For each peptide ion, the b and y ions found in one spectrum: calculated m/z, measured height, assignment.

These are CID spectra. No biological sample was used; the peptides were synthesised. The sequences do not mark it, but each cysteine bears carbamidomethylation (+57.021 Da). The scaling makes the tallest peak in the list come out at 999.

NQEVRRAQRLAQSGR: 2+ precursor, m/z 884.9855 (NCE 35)
- 372.151 | 46 b3
- 394.230 | 33 y7(2+)
- 447.231 | 24 y4
- 471.220 | 33 b4
- 518.268 | 64 y5
- 569.813 | 138 b9(2+)
- 571.829 | 135 y10(2+)
- 626.355 | 49 b10(2+)
- 627.321 | 326 b5
- 631.352 | 343 y6
- 649.879 | 139 y11(2+)
- 661.874 | 68 b11(2+)
- 699.413 | 999 y12(2+)
- 725.903 | 282 b12(2+)
- 763.935 | 101 y13(2+)
- 769.419 | 294 b13(2+)
- 783.422 | 387 b6
- 787.453 | 290 y7
- 827.964 | 506 y14(2+)
- 854.459 | 263 b7
- 915.512 | 38 y8
- 982.518 | 129 b8
- 986.549 | 290 y9
- 1138.619 | 86 b9
- 1142.650 | 267 y10
- 1251.703 | 13 b10
- 1322.740 | 50 b11
- 1450.799 | 36 b12
- 1594.852 | 66 b14

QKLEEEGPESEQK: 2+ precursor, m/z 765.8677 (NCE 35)
- 257.161 | 4 b2
- 275.171 | 16 y2
- 359.174 | 1 y6(2+)
- 370.245 | 8 b3
- 387.685 | 1 y7(2+)
- 404.214 | 4 y3
- 452.206 | 1 y8(2+)
- 456.227 | 1 b8(2+)
- 491.246 | 22 y4
- 499.287 | 4 b4
- 564.264 | 1 b10(2+)
- 628.330 | 6 b5
- 637.791 | 4 y11(2+)
- 701.838 | 14 y12(2+)
- 717.341 | 23 y6
- 757.373 | 999 b6
- 774.363 | 51 y7
- 814.394 | 6 b7
- 903.405 | 42 y8
- 911.447 | 2 b8
- 1032.448 | 40 y9
- 1040.490 | 5 b9
- 1127.521 | 1 b10
- 1161.491 | 24 y10
- 1256.564 | 8 b11
- 1274.575 | 36 y11
- 1384.623 | 2 b12

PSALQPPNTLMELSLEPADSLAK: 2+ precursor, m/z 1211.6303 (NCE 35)
- 369.213 | 20 b4
- 418.266 | 21 y4
- 497.272 | 167 b5
- 533.293 | 15 y5
- 572.316 | 3 y11(2+)
- 594.325 | 20 b6
- 604.330 | 2 y6
- 691.377 | 9 b7
- 701.383 | 329 y7
- 702.358 | 61 y13(2+)
- 758.900 | 9 y14(2+)
- 805.420 | 11 b8
- 809.424 | 2 y15(2+)
- 830.425 | 98 y8
- 906.468 | 13 b9
- 943.509 | 65 y9
- 963.498 | 999 y18(2+)
- 1019.552 | 17 b10
- 1027.527 | 46 y19(2+)
- 1030.542 | 194 y10
- 1119.588 | 36 y21(2+)
- 1143.626 | 65 y11
- 1150.593 | 57 b11
- 1272.668 | 63 y12
- 1279.635 | 42 b12
- 1392.719 | 50 b13
- 1403.709 | 108 y13
- 1479.751 | 21 b14
- 1516.793 | 40 y14
- 1592.835 | 40 b15
- 1617.840 | 28 y15
- 1721.878 | 132 b16
- 1731.883 | 23 y16
- 1818.931 | 3 b17
- 1828.936 | 68 y17
- 1889.968 | 9 b18
- 1925.989 | 704 y18

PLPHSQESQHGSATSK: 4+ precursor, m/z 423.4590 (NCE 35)
- 147.113 | 6 y1
- 168.100 | 1 y3(2+)
- 211.144 | 72 b2
- 223.132 | 20 b4(2+)
- 234.145 | 3 y2
- 247.134 | 1 y5(2+)
- 266.648 | 12 b5(2+)
- 272.472 | 1 y8(3+)
- 301.482 | 1 y9(3+)
- 308.197 | 3 b3
- 330.677 | 25 b6(2+)
- 335.193 | 9 y3
- 344.175 | 28 y7(2+)
- 344.497 | 28 y10(3+)
- 381.184 | 63 b10(3+)
- 387.183 | 7 y11(3+)
- 395.198 | 14 b7(2+)
- 400.191 | 37 b11(3+)
- 406.230 | 25 y4
- 408.204 | 13 y8(2+)
- 416.193 | 49 y12(3+)
- 429.202 | 6 b12(3+)
- 438.714 | 8 b8(2+)
- 445.256 | 29 b4
- 451.720 | 28 y9(2+)
- 452.881 | 6 b13(3+)
- 461.880 | 66 y13(3+)
- 493.262 | 36 y5
- 494.231 | 999 y14(3+)
- 502.743 | 11 b9(2+)
- 515.574 | 9 b15(3+)
- 516.241 | 47 y10(2+)
- 531.925 | 74 y15(3+)
- 532.288 | 74 b5
- 550.283 | 71 y6
- 571.273 | 7 b10(2+)
- 580.271 | 16 y11(2+)
- 599.784 | 1 b11(2+)
- 623.787 | 51 y12(2+)
- 643.300 | 1 b12(2+)
- 660.346 | 2 b6
- 678.818 | 7 b13(2+)
- 687.342 | 9 y7
- 692.316 | 6 y13(2+)
- 729.342 | 6 b14(2+)
- 740.842 | 1 y14(2+)
- 772.858 | 1 b15(2+)
- 789.389 | 1 b7
- 815.401 | 1 y8
- 876.421 | 1 b8
- 902.433 | 1 y9
- 1031.475 | 1 y10
- 1159.534 | 1 y11

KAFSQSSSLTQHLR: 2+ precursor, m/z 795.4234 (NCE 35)
- 288.203 | 106 y2
- 347.208 | 89 b3
- 412.201 | 4 b8(2+)
- 425.262 | 305 y3
- 434.240 | 84 b4
- 471.262 | 9 y8(2+)
- 514.778 | 21 y9(2+)
- 519.267 | 26 b10(2+)
- 553.320 | 345 y4
- 562.298 | 146 b5
- 578.807 | 52 y10(2+)
- 583.296 | 7 b11(2+)
- 622.323 | 212 y11(2+)
- 649.330 | 125 b6
- 651.826 | 24 b12(2+)
- 654.368 | 572 y5
- 695.857 | 667 y12(2+)
- 708.367 | 96 b13(2+)
- 731.376 | 913 y13(2+)
- 736.362 | 164 b7
- 767.452 | 403 y6
- 823.394 | 64 b8
- 854.484 | 519 y7
- 936.479 | 195 b9
- 941.516 | 626 y8
- 1028.548 | 999 y9
- 1037.526 | 90 b10
- 1156.607 | 335 y10
- 1165.585 | 165 b11
- 1243.639 | 524 y11
- 1302.644 | 103 b12
- 1390.707 | 122 y12
- 1415.728 | 205 b13
- 1461.745 | 77 y13

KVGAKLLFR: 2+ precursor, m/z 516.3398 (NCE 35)
- 175.119 | 150 y1
- 228.171 | 61 b2
- 285.192 | 12 b3
- 299.208 | 17 b6(2+)
- 322.187 | 86 y2
- 338.729 | 35 y5(2+)
- 356.229 | 74 b4
- 374.247 | 32 y6(2+)
- 402.758 | 742 y7(2+)
- 429.284 | 24 b8(2+)
- 435.271 | 149 y3
- 452.292 | 999 y8(2+)
- 484.324 | 291 b5
- 548.355 | 295 y4
- 597.408 | 31 b6
- 676.450 | 259 y5
- 710.492 | 29 b7
- 747.488 | 74 y6
- 804.509 | 977 y7
- 857.561 | 94 b8
- 903.577 | 335 y8

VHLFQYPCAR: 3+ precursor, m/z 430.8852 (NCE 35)
- 175.119 | 7 y1
- 203.597 | 1 y3(2+)
- 237.135 | 7 b2
- 246.156 | 31 y2
- 249.147 | 1 b4(2+)
- 252.123 | 497 y4(2+)
- 313.176 | 139 b5(2+)
- 333.655 | 58 y5(2+)
- 350.219 | 9 b3
- 394.708 | 647 b6(2+)
- 406.187 | 71 y3
- 443.235 | 21 b7(2+)
- 471.219 | 10 y7(2+)
- 497.287 | 11 b4
- 503.239 | 999 y4
- 523.250 | 16 b8(2+)
- 558.768 | 9 b9(2+)
- 596.290 | 27 y9(2+)
- 625.346 | 306 b5
- 666.303 | 74 y5
- 788.409 | 180 b6

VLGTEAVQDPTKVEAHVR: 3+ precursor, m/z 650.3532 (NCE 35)
- 213.160 | 43 b2
- 270.181 | 17 b3
- 274.187 | 5 y2
- 306.167 | 2 y5(2+)
- 355.701 | 5 y6(2+)
- 371.229 | 14 b4
- 411.246 | 9 y3
- 470.272 | 4 y8(2+)
- 482.283 | 42 y4
- 500.271 | 16 b5
- 518.799 | 65 y9(2+)
- 571.309 | 15 b6
- 576.312 | 49 y10(2+)
- 611.326 | 102 y5
- 620.333 | 13 b12(2+)
- 640.341 | 97 y11(2+)
- 670.377 | 11 b7
- 689.875 | 54 y12(2+)
- 710.394 | 30 y6
- 725.394 | 206 y13(2+)
- 734.388 | 6 b14(2+)
- 789.915 | 161 y14(2+)
- 798.436 | 11 b8
- 838.436 | 7 b16(2+)
- 838.489 | 7 y7
- 868.950 | 999 y16(2+)
- 887.970 | 11 b17(2+)
- 913.463 | 17 b9
- 925.492 | 50 y17(2+)
- 939.537 | 6 y8
- 1010.515 | 1 b10
- 1036.590 | 9 y9
- 1111.563 | 1 b11
- 1151.617 | 1 y10
- 1467.769 | 1 b14

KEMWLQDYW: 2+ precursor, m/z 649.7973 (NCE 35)
- 205.097 | 245 y1
- 258.145 | 30 b2
- 288.136 | 3 b4(2+)
- 368.160 | 166 y2
- 389.185 | 140 b3
- 408.707 | 2 b6(2+)
- 466.221 | 29 b7(2+)
- 483.187 | 131 y3
- 547.752 | 103 b8(2+)
- 575.265 | 359 b4
- 611.246 | 333 y4
- 688.349 | 458 b5
- 724.330 | 251 y5
- 816.407 | 445 b6
- 910.409 | 135 y6
- 931.434 | 244 b7
- 1041.450 | 31 y7
- 1094.498 | 999 b8
- 1170.492 | 2 y8

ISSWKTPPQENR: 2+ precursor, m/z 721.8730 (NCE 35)
- 288.155 | 11 b3
- 289.162 | 46 y2
- 352.192 | 2 b6(2+)
- 400.719 | 7 b7(2+)
- 418.204 | 9 y3
- 421.212 | 6 y7(2+)
- 449.245 | 3 b8(2+)
- 474.235 | 62 b4
- 485.259 | 22 y8(2+)
- 513.274 | 10 b9(2+)
- 546.263 | 16 y4
- 578.299 | 38 y9(2+)
- 602.330 | 92 b5
- 621.815 | 88 y10(2+)
- 643.316 | 59 y5
- 665.331 | 64 y11(2+)
- 703.377 | 561 b6
- 740.369 | 999 y6
- 800.430 | 23 b7
- 841.416 | 549 y7
- 897.483 | 2 b8
- 969.511 | 126 y8
- 1025.542 | 5 b9
- 1154.584 | 38 b10
- 1155.591 | 22 y9
- 1242.623 | 9 y10
- 1268.627 | 11 b11

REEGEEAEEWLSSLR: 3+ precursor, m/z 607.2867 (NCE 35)
- 175.119 | 10 y1
- 188.121 | 1 y3(2+)
- 208.100 | 1 b3(2+)
- 286.151 | 5 b2
- 288.179 | 63 y5(2+)
- 288.203 | 63 y2
- 301.132 | 3 b5(2+)
- 365.654 | 6 b6(2+)
- 375.235 | 268 y3
- 381.219 | 52 y6(2+)
- 401.172 | 24 b7(2+)
- 415.194 | 12 b3
- 445.740 | 26 y7(2+)
- 462.267 | 560 y4
- 465.694 | 58 b8(2+)
- 472.215 | 8 b4
- 510.261 | 18 y8(2+)
- 530.215 | 206 b9(2+)
- 545.780 | 12 y9(2+)
- 575.351 | 224 y5
- 601.258 | 15 b5
- 610.301 | 2 y10(2+)
- 623.255 | 189 b10(2+)
- 674.823 | 2 y11(2+)
- 679.797 | 999 b11(2+)
- 730.300 | 41 b6
- 761.430 | 135 y6
- 766.829 | 81 b13(2+)
- 767.855 | 32 y13(2+)
- 801.337 | 48 b7
- 823.371 | 90 b14(2+)
- 832.376 | 2 y14(2+)
- 890.473 | 47 y7
- 930.380 | 49 b8
- 1019.516 | 9 y8
- 1059.422 | 75 b9
- 1090.553 | 2 y9
- 1219.595 | 1 y10
- 1245.502 | 13 b10
- 1534.702 | 1 y13